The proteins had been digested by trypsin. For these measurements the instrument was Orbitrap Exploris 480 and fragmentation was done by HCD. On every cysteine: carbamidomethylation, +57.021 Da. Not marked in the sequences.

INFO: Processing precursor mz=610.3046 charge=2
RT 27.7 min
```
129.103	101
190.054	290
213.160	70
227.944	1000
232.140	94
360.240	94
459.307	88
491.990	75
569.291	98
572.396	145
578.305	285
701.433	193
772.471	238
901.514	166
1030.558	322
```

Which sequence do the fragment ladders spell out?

Precursor record: m/z 610.3046 | charge 2+ | neutral mass 1218.595 Da.

y series, read from the C-terminus, starting from water plus a proton (19.018):
y2 232.140: +213.122 = perhaps G + R, or N + V (order unknown)
y3 360.240: +128.100 = K
y4 459.307: +99.067 = V
y5 572.396: +113.089 = L/I
y6 701.433: +129.037 = E
y7 772.471: +71.038 = A
y8 901.514: +129.043 = E
y9 1030.558: +129.044 = E
Between the last y ion and the whole peptide (MH+): 189.04 = M(+15.99) with the terminal +42.01

Sequence with mass gaps: (ac)-M(ox)EEAELVK[gap 213.122]. Leu and Ile weigh the same, so both are written L.

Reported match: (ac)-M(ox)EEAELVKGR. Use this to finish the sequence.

- GR: calculated 213.123, observed 213.122
Peptide mass: 1218.591 Da (calculated).

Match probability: 99%
Annotation:
190.054 b1
213.160 internal-LV
232.140 y2
360.240 y3
459.307 y4
572.396 y5
578.305 p-64^2
701.433 y6
772.471 y7
901.514 y8
1030.558 y9